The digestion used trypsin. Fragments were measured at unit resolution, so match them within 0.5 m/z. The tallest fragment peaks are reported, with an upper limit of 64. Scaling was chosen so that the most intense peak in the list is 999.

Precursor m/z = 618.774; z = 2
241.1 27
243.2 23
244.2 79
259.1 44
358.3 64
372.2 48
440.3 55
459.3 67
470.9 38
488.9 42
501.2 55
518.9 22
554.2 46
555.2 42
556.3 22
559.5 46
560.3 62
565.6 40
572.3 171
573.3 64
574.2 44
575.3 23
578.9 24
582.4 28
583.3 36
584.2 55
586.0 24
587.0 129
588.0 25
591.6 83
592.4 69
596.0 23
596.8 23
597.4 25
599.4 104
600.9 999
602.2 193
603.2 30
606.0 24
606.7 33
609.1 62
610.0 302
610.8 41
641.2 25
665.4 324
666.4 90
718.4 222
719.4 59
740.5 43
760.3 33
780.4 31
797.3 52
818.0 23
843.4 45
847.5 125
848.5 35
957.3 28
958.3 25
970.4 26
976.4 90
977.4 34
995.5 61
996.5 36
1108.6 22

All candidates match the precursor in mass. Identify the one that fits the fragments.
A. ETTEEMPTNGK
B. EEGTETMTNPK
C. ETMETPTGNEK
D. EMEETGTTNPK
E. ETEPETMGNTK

D, which is EMEETGTTNPK.

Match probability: 0.99
Fragment assignments:
244.2  y2
358.3  y3
372.2  b3-H2O
459.3  y4
501.2  b4-H2O
560.3  y5
599.4  y6-H2O
602.2  b5-H2O
603.2  b5-H2O isotope
610.0  precursor-H2O^2+
718.4  y7
719.4  y7 isotope
760.3  b7-H2O
847.5  y8
848.5  y8 isotope
976.4  y9 or b9-NH3